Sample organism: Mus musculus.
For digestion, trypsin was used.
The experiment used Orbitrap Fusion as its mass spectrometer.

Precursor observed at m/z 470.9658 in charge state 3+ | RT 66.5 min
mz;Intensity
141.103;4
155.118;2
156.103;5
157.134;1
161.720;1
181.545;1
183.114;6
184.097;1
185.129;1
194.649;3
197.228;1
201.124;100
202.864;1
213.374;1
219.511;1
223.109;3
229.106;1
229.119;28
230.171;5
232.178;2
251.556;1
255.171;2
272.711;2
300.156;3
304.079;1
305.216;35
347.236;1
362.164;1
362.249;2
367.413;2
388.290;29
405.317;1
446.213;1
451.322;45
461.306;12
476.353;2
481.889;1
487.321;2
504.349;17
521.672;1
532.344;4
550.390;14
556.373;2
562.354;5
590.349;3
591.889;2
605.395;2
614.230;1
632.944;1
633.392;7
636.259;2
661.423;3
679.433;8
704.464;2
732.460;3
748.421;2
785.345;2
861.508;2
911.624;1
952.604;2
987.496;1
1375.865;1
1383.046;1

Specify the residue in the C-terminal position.
Lysine [K].

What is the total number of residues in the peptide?
Residues: 7.

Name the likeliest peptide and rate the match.
DIAK[+304.2071]EVK[+304.2071], 0.98

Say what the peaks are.
157.13 -> internal-IA-CO, 185.13 -> internal-IA, 201.12 -> a2, 229.12 -> b2, 300.16 -> b3, 305.22 -> tag ion, 451.32 -> y1, 476.35 -> internal-AK[+304.2071]-CO, 504.35 -> internal-AK[+304.2071], 550.39 -> y2, 556.37 -> y4++, 562.35 -> internal-K[+304.2071]E, 591.89 -> y5++, 633.39 -> internal-AK[+304.2071]E, 661.42 -> y3-H2O, 679.43 -> y3, 704.46 -> a4, 732.46 -> b4, 861.51 -> b5

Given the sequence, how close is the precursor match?
The theoretical value, m/z 470.9652, yields a relative error of +1.2 ppm.